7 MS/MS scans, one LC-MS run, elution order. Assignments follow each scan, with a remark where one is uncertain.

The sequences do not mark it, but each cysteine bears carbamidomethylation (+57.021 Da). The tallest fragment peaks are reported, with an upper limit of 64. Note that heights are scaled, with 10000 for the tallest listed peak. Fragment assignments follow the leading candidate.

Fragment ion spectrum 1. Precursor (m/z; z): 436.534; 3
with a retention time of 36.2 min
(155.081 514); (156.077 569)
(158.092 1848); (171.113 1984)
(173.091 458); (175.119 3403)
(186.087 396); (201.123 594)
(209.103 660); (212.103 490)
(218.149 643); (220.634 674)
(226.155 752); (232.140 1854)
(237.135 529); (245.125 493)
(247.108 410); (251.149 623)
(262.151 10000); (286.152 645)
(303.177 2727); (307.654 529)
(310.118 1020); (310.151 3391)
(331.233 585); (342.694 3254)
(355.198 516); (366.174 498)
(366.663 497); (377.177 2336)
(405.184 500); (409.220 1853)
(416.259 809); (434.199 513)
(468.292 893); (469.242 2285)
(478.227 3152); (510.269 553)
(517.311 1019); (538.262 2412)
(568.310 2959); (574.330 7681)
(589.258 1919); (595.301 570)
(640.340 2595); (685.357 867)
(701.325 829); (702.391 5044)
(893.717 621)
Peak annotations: y1 = 175.12, y2 = 262.15, y3 = 377.18, y4 = 478.23, b2 = 173.09, b3 = 310.15, b4 = 409.22, b5 = 538.26, b6 = 701.33, y1-NH3 = 158.09, y2-NH3 = 245.13, y5-H2O = 589.26, b2-H2O = 155.08, a5 = 510.27, internal-AH = 209.10, internal-HV = 237.14, internal-HVE = 366.17
Proposed peptide: TAHVEYETDSR (99%)
Backbone bonds with an ion: 9 of 10 | Taxon: Ruegeria pomeroyi | Observed mass: 1306.580 Da | Specificity: one end was not made by the enzyme

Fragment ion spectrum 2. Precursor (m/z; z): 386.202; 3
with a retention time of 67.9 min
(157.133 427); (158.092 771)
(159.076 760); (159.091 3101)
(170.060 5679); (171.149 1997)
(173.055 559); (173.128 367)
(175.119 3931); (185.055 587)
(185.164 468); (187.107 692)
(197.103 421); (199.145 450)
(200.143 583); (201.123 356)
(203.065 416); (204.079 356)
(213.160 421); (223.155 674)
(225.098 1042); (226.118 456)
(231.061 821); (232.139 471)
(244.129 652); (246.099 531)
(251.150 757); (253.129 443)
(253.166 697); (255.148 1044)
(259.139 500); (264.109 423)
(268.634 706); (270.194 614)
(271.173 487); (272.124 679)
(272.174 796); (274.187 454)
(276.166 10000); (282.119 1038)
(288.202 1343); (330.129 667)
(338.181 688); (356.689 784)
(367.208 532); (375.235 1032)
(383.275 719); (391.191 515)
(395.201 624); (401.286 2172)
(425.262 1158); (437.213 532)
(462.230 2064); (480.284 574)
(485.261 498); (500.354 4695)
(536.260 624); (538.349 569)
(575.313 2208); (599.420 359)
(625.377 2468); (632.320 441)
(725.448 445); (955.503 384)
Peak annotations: y1 = 175.12, y2 = 276.17, y3 = 391.19, y4 = 462.23, y5 = 575.31, y6 2+ = 356.69, y9 2+ = 485.26, y1-NH3 = 158.09, y2-NH3 = 259.14, a2 = 272.17, internal-GSH-H2O = 264.11, internal-GSH = 282.12, internal-SHL = 338.18, internal-LGSH = 395.20, internal-HLAD = 437.21, Imm-W = 159.09
Proposed peptide: WLGSHLADTR via the M+1 peak (99%)
Backbone bonds with an ion: 7 of 9 | Taxon: Ruegeria pomeroyi | Observed mass: 1155.584 Da (M+1 peak)

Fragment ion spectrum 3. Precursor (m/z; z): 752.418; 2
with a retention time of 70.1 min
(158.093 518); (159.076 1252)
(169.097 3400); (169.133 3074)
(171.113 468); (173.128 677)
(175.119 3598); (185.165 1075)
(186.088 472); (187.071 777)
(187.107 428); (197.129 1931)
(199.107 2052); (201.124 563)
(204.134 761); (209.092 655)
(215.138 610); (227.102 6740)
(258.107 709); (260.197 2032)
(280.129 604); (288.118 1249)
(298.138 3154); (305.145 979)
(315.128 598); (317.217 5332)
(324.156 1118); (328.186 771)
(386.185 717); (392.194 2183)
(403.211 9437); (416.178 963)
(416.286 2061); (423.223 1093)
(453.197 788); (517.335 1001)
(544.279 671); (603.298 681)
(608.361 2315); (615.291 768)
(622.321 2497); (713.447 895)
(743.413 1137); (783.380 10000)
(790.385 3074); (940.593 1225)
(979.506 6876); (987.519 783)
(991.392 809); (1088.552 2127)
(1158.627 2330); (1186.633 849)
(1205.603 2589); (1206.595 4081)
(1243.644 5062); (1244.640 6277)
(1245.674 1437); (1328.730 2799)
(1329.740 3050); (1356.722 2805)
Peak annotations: y2 = 260.20, y3 = 317.22, y4 = 416.29, y5 = 517.34, y7 = 713.45, y9 = 940.59, y11 2+ = 608.36, b2 = 159.08, b3 = 288.12, b4 = 416.18, b7 = 790.39, b10 2+ = 544.28, b11 = 1186.63, b12 = 1243.64, b12 2+ = 622.32, b13 = 1356.72, a11 = 1158.63, a13 = 1328.73, precursor-NH3 2+ = 743.41, internal-GEQ = 315.13, b12 13C = 1244.64, a13 13C = 1329.74
Proposed peptide: TGEQFARPVTVGIK via the M+1 peak (99%)
Backbone bonds with an ion: 10 of 13 | Taxon: Ruegeria pomeroyi | Observed mass: 1502.821 Da (M+1 peak)

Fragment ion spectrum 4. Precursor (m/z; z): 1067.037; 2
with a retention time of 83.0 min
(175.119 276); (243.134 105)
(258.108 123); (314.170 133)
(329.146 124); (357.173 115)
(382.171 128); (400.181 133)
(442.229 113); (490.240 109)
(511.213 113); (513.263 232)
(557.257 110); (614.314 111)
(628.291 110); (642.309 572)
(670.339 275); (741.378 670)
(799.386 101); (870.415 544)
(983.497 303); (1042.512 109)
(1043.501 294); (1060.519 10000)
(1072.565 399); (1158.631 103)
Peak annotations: y1 = 175.12, b3 = 329.15, b4 = 400.18, b5 = 513.26, b7 = 741.38, b4-H2O = 382.17
Proposed peptide: EAQALVERLAAFESEPTDR via the M+1 peak (85%) / something else (15%)
Backbone bonds with an ion: 5 of 18 | Taxon: Ruegeria pomeroyi | Observed mass: 2132.059 Da (M+1 peak)

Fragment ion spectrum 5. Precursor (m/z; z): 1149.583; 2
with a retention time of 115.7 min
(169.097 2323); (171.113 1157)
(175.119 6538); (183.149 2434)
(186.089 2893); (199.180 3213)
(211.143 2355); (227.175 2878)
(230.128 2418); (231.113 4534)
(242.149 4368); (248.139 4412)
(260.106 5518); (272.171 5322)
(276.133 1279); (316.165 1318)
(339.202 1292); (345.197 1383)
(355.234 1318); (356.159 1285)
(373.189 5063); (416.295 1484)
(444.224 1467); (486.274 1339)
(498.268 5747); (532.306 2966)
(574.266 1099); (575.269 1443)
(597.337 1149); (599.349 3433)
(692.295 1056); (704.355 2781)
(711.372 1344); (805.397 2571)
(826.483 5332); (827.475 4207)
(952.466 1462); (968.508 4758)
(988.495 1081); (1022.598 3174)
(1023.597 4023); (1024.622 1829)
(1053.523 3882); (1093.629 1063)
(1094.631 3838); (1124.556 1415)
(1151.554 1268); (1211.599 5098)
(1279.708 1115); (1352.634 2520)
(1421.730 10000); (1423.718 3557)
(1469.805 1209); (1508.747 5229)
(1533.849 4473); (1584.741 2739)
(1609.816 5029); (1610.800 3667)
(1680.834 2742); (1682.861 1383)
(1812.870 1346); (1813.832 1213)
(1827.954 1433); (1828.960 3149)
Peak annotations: y5 = 532.31, y7 = 704.36, y8 = 805.40, y9 = 952.47, y10 = 1053.52, y11 = 1124.56, y12 = 1211.60, y14 = 1421.73, y14 2+ = 711.37, y15 = 1508.75, y16 = 1609.82, y17 = 1680.83, b2 = 227.18, b5 = 486.27, a2 = 199.18, internal-MGA = 260.11, internal-IMGA = 373.19
Proposed peptide: LIMGAMATSPISATFTGDASLNK via the M+1 peak (99%)
Backbone bonds with an ion: 13 of 22 | Taxon: Ruegeria pomeroyi | Observed mass: 2297.151 Da (M+1 peak)

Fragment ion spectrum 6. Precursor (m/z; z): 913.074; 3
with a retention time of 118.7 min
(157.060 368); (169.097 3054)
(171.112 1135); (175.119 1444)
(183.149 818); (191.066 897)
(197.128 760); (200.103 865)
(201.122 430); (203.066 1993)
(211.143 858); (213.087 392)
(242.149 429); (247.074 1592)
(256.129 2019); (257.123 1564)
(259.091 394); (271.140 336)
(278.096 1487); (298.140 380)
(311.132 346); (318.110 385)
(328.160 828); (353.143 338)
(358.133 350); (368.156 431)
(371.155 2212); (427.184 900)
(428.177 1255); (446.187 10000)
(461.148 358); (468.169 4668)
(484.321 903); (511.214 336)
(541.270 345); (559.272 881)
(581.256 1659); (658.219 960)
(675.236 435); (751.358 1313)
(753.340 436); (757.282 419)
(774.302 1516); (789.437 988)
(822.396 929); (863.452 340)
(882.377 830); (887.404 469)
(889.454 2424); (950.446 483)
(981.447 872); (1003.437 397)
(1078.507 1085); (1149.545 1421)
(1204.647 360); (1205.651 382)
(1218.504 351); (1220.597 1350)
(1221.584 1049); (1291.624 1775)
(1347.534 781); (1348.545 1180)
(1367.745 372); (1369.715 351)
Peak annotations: none
Proposed peptide: not identified
Observed mass: 2736.200 Da

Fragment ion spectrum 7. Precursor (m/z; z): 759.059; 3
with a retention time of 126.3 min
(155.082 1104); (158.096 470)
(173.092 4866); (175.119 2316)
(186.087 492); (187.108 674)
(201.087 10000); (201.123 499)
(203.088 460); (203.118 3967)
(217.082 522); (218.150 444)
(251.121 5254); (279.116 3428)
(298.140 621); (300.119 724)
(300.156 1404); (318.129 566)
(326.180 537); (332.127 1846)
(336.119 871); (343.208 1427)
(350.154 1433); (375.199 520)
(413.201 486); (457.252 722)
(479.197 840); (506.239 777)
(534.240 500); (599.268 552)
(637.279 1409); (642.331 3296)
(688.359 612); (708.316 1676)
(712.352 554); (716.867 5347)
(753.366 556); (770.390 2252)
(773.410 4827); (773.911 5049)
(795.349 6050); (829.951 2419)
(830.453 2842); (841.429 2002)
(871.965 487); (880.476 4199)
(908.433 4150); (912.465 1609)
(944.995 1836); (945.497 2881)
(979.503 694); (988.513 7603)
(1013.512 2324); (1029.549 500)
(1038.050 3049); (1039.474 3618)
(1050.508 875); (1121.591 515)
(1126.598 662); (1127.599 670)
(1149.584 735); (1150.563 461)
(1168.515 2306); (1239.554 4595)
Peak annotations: none
Proposed peptide: not identified
Observed mass: 2274.155 Da

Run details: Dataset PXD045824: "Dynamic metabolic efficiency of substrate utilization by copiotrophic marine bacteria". The study's record names Alteromonas macleodii and Ruegeria pomeroyi DSS-3. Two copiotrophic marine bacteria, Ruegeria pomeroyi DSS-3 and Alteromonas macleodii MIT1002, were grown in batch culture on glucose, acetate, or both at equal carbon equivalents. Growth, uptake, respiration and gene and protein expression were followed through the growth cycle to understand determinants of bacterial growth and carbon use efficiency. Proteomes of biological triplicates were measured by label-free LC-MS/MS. Experimental condition: strain: DSS-3; material: cells; medium: acetate. Proteins were proteolysed with trypsin. For these measurements the instrument was Orbitrap Fusion.